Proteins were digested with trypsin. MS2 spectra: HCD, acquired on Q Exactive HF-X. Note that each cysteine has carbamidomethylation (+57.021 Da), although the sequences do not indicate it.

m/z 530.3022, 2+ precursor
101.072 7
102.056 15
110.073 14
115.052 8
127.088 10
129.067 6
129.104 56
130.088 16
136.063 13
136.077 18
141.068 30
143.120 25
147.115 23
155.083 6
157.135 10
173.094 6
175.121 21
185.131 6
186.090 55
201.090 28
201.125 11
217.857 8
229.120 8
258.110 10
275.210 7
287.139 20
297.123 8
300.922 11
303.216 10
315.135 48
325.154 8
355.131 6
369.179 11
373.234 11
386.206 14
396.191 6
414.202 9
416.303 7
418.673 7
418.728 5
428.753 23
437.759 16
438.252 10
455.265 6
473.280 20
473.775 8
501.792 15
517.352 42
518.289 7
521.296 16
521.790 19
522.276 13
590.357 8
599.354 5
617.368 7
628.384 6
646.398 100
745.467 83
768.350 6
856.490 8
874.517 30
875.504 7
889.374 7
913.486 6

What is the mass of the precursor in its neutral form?
That works out to 1058.590 Da: (m/z − 1.00728) × 2.

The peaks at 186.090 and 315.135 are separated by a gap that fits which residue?
The spacing comes out at 129.045. That corresponds to glutamate (E), residue mass 129.043.

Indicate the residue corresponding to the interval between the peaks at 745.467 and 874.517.
Subtraction gives 129.050, which matches the residue mass of glutamate (E) (129.043).

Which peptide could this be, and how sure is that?
- GGAEVETLRK (confidence 0.99)

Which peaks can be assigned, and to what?
- int GA-CO, 101.07
- Imm-E, 102.06
- b2, 115.05
- int GA, 129.07
- y1-H2O, 129.10
- y1-NH3, 130.09
- y1, 147.12
- int AE-CO, 173.09
- b3, 186.09
- int AE, 201.09
- int EV-CO, 201.13
- int EV, 229.12
- int GAE, 258.11
- a4, 287.14
- b4-H2O, 297.12
- y2, 303.22
- b4, 315.14
- y6++, 373.23
- a5, 386.21
- b5-H2O, 396.19
- b5, 414.20
- y3, 416.30
- y7-H2O++, 428.75
- y7++, 437.76
- y8++, 473.28
- y9++, 501.79
- y4, 517.35
- parent-H2O++, 521.30
- parent-NH3++, 521.79
- y5-H2O, 628.38
- y5, 646.40
- y6, 745.47
- y7-H2O, 856.49
- y7, 874.52
- b9, 913.49

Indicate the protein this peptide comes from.
Small ribosomal subunit protein uS3 (rpsC, A0A1D2KUI7, Brochothrix thermosphacta), residues 79 to 88.